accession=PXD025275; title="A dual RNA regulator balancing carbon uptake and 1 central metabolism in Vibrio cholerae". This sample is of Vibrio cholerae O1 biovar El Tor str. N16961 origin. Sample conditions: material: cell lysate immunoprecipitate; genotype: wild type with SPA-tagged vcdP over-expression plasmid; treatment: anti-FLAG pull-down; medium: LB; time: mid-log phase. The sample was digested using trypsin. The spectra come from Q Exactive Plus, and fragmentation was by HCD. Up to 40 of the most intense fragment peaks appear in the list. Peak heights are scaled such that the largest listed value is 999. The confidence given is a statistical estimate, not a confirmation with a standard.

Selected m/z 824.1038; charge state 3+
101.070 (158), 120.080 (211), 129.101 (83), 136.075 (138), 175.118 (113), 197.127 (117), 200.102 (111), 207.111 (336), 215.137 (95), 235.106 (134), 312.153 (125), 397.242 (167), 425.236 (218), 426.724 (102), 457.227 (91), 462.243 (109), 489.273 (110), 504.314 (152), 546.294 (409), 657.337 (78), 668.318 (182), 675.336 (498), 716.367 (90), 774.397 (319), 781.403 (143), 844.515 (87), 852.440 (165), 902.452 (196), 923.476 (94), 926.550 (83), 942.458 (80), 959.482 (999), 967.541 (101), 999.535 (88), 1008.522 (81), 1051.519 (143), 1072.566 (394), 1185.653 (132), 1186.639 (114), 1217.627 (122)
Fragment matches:
175.118	y1
489.273	y4
546.294	y5
675.336	y6
774.397	y7
959.482	y9
1072.566	y10
1185.653	y11
235.106	b2
942.458	y9-NH3
207.111	a2
197.127	internal-PV
200.102	internal-AQ
312.153	internal-PVD
668.318	internal-PVDENI
101.070	imm(Q)
120.080	imm(F)
Best candidate: SFPVDENILAAQLLGQVEGSLNR
Match probability: 90%
Chemical formula: C108H176N30O36
Monoisotopic mass: 2469.2864 Da
Precursor mass error: +1.3 ppm
Bond coverage: 9 of 22
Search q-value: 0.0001
Protein: Nucleoid occlusion factor SlmA (slmA, Q9KVD2)
Order taken from the database: S1-F2, P3-Q12, G15-Q16, S20-N22